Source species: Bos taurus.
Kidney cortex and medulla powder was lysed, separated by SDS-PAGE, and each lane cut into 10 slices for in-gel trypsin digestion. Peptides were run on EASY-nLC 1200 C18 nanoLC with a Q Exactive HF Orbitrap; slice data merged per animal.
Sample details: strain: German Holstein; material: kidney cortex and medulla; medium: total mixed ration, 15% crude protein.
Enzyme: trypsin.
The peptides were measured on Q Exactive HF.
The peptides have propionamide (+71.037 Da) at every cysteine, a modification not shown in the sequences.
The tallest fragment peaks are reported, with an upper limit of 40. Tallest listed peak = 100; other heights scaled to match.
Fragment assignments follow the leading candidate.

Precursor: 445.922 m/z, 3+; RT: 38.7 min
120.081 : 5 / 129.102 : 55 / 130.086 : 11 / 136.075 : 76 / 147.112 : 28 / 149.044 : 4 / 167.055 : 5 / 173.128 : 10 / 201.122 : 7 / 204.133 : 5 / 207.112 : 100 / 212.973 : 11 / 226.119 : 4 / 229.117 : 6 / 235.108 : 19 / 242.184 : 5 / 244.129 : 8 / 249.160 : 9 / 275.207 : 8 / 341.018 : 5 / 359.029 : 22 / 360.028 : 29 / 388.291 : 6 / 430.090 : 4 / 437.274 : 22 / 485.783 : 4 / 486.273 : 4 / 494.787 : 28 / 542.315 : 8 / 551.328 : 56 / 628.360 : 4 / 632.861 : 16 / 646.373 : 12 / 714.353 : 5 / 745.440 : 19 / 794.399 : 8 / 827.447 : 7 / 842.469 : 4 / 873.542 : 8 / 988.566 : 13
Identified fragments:
129.102 → y1-H2O
130.086 → y1-NH3
136.075 → imm(Y)
147.112 → y1
201.122 → int(ID-CO)
207.112 → a2
229.117 → int(ID)
235.108 → b2
242.184 → int(LK)
244.129 → int(DK)
275.207 → y2
388.291 → y3
437.274 → y7++
485.783 → y8-H2O++
486.273 → y8-NH3++
494.787 → y8++
551.328 → y9++
628.360 → y5-H2O
632.861 → y10++
646.373 → y5
745.440 → y6
873.542 → y7
988.566 → y8
Proposed peptides: {"AYIDKVEELKK": "very high"}
Calculated mass: 1334.7446 Da; Intensity explained: 78%; Protein: Acyl-CoA-binding protein (DBI, P07107); Location: 73-83; Organism: Bos taurus; Precursor neutral mass: 1334.744 Da; Residues whose order the peaks leave open: none